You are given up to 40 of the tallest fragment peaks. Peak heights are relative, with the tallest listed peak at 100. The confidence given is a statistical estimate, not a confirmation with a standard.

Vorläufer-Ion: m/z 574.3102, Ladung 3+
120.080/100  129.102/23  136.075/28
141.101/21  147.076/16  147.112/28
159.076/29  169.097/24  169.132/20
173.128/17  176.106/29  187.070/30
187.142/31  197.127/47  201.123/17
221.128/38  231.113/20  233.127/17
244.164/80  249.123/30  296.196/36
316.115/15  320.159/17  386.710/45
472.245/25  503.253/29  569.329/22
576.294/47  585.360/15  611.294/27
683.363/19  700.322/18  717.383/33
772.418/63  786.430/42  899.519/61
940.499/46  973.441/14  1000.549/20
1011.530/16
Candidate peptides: {"DAEPVVVAPAPVVDAGSK": "probable, 90%"}
Mods: none; Elemental formula: C76H125N19O26; Calculated monoisotopic mass: 1719.9043 Da; Precursor error: +2.6 ppm; Backbone bonds with an ion: 8 of 17; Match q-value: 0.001; Species: Caenorhabditis elegans; Precursor neutral mass: 1719.909 Da
Peak identities: 129.102 (y1-H2O), 147.112 (y1), 159.076 (a2), 187.070 (b2), 296.196 (int(PVV)), 316.115 (b3), 386.710 (y8²⁺), 576.294 (y6), 611.294 (b6), 772.418 (y8), 940.499 (y10), 1011.530 (y11)

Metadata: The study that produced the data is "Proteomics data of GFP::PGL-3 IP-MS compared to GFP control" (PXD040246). The sample derives from Caenorhabditis elegans. For digestion, trypsin was used. Measured on Orbitrap Exploris 480 (HCD).